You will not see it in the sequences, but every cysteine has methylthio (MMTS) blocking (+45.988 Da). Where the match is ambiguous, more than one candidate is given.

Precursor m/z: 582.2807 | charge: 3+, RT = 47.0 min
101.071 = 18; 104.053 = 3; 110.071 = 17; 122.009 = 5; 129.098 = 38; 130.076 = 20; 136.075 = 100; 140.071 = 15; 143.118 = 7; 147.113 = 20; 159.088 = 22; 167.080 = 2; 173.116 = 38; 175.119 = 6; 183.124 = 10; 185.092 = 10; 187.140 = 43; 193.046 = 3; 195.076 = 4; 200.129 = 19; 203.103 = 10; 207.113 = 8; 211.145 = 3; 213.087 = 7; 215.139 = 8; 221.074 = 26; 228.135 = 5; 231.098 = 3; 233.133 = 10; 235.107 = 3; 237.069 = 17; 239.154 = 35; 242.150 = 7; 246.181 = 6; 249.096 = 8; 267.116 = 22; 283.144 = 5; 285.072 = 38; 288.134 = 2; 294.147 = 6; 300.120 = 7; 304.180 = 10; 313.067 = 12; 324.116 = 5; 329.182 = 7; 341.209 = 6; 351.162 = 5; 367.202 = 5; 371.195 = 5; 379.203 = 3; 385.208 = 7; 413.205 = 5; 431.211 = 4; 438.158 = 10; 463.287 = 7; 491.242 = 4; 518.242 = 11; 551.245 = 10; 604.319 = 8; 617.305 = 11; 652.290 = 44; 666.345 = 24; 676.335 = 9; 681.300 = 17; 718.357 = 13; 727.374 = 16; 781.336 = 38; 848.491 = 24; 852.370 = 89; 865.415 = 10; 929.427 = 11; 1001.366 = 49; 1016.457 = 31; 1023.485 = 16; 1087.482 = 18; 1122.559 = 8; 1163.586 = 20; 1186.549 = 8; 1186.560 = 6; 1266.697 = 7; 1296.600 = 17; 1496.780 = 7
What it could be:
- ETSLQVASFTYSHM(+15.99)K (99%)
Modified residues: oxidation on M14 | Calculated monoisotopic mass: 1743.8138 Da | Mass error: +3.7 ppm | Intensity explained: 30% | Backbone bonds with an ion: 10 of 14 | Observed mass: 1743.820 Da | Order taken from the database: E1-T2, S3-L4, F9-T10, S12-H13
Ion assignments: 101.071 imm(Q), 104.053 imm(M), 110.071 imm(H), 136.075 imm(Y), 147.113 y1+, 203.103 a2+, 213.087 b2-H2O+, 231.098 b2+, 294.147 y2+, 300.120 b3-H2O+, 329.182 int. SLQ, 413.205 b4-H2O+, 431.211 b4+, 518.242 y4+, 617.305 y5-CH4SO+, 681.300 y5+, 718.357 y6-CH4SO+, 865.415 y7-CH4SO+, 929.427 y7+, 1016.457 y8+, 1023.485 y9-CH4SO+, 1087.482 y9+, 1122.559 y10-CH4SO+, 1186.560 y10+, 1296.600 b12-H2O+
Further peaks fit a co-eluting peptide: YCAETLNCR (2+), giving 175.119 y1+, 313.067 b2+, 324.116 y2+, 438.158 y3+, 551.245 y4+, 652.290 y5+, 781.336 y6+, 852.370 y7+, 1001.366 y8+

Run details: Sample: Acipenser baerii. Digestion enzyme: trypsin. The measurements were made on Orbitrap Exploris 480.